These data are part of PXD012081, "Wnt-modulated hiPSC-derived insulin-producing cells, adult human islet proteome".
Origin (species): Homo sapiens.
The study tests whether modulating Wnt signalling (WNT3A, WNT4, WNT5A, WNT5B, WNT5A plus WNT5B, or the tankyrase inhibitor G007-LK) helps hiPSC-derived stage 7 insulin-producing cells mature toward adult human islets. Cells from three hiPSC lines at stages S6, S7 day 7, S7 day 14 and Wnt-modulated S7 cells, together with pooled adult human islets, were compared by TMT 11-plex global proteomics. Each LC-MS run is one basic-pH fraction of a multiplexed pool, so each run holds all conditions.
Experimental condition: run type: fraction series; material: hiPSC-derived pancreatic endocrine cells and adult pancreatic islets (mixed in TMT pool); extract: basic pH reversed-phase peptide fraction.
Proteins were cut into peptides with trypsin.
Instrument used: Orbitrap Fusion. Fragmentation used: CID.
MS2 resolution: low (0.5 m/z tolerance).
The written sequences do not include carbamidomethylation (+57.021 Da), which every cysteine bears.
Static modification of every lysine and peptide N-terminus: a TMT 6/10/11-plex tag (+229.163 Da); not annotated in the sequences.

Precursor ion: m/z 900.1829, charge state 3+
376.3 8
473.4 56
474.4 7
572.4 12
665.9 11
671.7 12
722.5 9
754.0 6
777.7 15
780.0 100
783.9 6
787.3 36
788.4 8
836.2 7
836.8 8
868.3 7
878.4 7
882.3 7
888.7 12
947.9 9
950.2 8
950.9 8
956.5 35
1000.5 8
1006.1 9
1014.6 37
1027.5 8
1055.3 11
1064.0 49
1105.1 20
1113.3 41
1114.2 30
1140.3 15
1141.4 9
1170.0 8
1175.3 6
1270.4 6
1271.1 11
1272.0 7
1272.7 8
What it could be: {"IQSNDGKELDINNQVVPK": "99%"}
Modifications: only the fixed ones
Elemental formula: C109[13C]12H203N28[15N]3O37
Theoretical neutral mass: 2697.5270 Da
Intensity explained: 72%
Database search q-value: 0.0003
Protein's organism: Homo sapiens
Neutral mass: 2697.527 Da
Stretches of unproven order: I1-D5, G6-E8
Peaks accounted for: {"y1": 376.3, "y2": 473.4, "y2 13C": 474.4, "y3": 572.4, "b8 2+": 665.9, "y4": 671.7, "b9 2+": 722.5, "b10 2+": 780.0, "b5": 787.3, "b5 13C": 788.4, "b11 2+": 836.8, "y13-H2O 2+ or y13-NH3 2+": 947.9, "b13 2+": 950.9, "y13 2+": 956.5, "b14 2+ or y14 2+": 1014.6, "y7": 1027.5, "b15-H2O 2+": 1055.3, "b15 2+": 1064.0, "b16-NH3 2+ or b16-H2O 2+": 1105.1, "b16 2+": 1113.3}